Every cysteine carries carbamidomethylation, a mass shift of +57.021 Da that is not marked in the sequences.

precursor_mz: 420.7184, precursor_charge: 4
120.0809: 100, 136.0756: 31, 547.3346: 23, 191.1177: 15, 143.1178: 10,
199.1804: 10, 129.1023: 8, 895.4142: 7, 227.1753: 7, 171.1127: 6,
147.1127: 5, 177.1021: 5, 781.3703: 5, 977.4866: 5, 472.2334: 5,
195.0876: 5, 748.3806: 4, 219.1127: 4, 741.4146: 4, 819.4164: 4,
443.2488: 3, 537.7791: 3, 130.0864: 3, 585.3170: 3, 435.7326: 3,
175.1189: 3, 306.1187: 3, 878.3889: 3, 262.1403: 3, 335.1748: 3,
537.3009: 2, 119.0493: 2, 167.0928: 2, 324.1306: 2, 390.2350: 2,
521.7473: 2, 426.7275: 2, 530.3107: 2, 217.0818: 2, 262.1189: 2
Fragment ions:
ion	m/z
y1	147.1127
y4	547.3346
y6	741.4146
y7(2+)	435.7326
y9(2+)	537.7791
b2	227.1753
b4	443.2488
y1-H2O	129.1023
y1-NH3	130.0864
y4-NH3	530.3107
y7-H2O(2+)	426.7275
a2	199.1804
int. GH-CO	167.0928
int. GH	195.0876
int. TD	217.0818
int. EGH-H2O	306.1187
int. EGH	324.1306
immonium F	120.0809
immonium Y	136.0756
Best hit: ILTDYGFEGHPFRK
Estimated confidence: 99%
Monoisotopic mass: 1678.8467 Da | Intensity explained: 70% | Cleavages seen: 7 of 13 | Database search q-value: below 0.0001 | Observed mass: 1678.844 Da | Order taken from the database: T3-D4, G6-F7, G9-H10, P11-R13
Likely interfering peptide: FAFNDEFKDK (3+), giving b2 219.1127, y2 262.1403, y3 390.2350, y4 537.3009, y6 781.3703, y7 895.4142

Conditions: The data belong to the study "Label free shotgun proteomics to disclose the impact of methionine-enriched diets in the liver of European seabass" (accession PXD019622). Species sampled: Dicentrarchus labrax. Experimental condition: material: liver; time: 85 days of feeding. Enzyme: trypsin. Note that the instrument was Q Exactive.